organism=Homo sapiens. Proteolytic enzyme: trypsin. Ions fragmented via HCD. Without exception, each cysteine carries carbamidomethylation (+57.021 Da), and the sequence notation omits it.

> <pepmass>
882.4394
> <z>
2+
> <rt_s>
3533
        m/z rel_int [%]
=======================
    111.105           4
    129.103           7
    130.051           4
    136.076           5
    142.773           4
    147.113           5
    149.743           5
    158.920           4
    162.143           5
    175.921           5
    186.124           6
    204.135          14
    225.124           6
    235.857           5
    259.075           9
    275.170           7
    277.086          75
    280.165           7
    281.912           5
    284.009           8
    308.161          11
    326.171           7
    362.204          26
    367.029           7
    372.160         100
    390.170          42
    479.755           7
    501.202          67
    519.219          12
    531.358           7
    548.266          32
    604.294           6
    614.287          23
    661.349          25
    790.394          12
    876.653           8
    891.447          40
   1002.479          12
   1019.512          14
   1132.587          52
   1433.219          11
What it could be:
1) EIM[Oxidation]EILQTELGESAGK 98%
Mods: oxidation on M3
Bond coverage: 12 of 15
Protein: GRIP and coiled-coil domain-containing protein 2 (GCC2, Q8IWJ2)
Protein's organism: Homo sapiens
Measured neutral mass: 1762.864 Da
Assignments: 129.103 = y1-18, 147.113 = y1, 186.124 = y2-18, 204.135 = y2, 225.124 = b2-18, 259.075 = M[Oxidation]E-18 internal, 275.170 = y3, 277.086 = M[Oxidation]E internal, 326.171 = b3-64, 362.204 = y4, 372.160 = b3-18, 390.170 = b3, 501.202 = b4-18, 519.219 = b4, 548.266 = y6, 614.287 = b5-18, 661.349 = y7, 790.394 = y8, 891.447 = y9, 1002.479 = y10-17, 1019.512 = y10, 1132.587 = y11